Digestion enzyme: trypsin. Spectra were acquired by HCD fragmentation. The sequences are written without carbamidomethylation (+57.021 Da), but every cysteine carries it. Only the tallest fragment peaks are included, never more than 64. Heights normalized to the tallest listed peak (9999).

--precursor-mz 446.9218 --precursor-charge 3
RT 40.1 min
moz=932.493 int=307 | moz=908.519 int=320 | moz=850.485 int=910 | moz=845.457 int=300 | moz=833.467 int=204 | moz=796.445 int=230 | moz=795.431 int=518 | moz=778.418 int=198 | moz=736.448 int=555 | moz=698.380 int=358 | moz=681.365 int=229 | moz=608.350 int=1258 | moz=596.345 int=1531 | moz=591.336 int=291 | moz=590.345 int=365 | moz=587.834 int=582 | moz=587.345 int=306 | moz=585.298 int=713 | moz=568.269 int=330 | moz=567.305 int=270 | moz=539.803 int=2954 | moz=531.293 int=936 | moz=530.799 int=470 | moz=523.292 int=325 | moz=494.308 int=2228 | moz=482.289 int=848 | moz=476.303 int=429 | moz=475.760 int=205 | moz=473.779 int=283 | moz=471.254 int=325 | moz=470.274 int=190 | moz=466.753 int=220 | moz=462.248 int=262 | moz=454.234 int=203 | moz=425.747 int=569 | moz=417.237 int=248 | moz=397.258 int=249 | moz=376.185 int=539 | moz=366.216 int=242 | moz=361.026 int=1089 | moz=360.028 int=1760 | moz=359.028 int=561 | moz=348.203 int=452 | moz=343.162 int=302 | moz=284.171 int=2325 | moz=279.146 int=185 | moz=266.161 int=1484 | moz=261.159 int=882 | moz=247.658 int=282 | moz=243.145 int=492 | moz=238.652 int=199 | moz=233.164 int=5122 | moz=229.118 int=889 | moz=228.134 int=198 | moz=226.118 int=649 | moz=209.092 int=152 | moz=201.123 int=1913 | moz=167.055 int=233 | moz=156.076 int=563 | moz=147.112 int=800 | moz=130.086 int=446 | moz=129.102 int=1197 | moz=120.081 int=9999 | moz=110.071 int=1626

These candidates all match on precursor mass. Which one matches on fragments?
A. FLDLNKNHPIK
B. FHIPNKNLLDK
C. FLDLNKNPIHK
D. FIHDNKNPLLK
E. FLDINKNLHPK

Candidate C: FLDLNKNPIHK. Number of matched b and y ions: 13 for A, 2 for B, 15 for C, 4 for D and 13 for E.

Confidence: 99%
Peak assignments:
120.08	imm. F
233.16	a2
539.80	y9++
284.17	y2
494.31	y4
201.12	int(LD-CO)
110.07	imm. H
596.35	y10++
266.16	y2-H2O
608.35	y5
129.10	y1-H2O
531.29	y9-NH3++
850.49	y7
229.12	int(LD)
261.16	b2
482.29	y8++
147.11	y1
585.30	b5-H2O
425.75	y7++
736.45	y6
376.19	b3
243.15	int(NK)
530.80	y9-H2O++
348.20	int(PIH)
130.09	y1-NH3
471.25	b4-H2O
587.35	y10-H2O++
343.16	int(DLN)
845.46	b7
473.78	y8-NH3++
247.66	y4++
462.25	int(NPIH)
397.26	y3
417.24	y7-NH3++
833.47	y7-NH3
228.13	int(LN)
470.27	int(LNKN)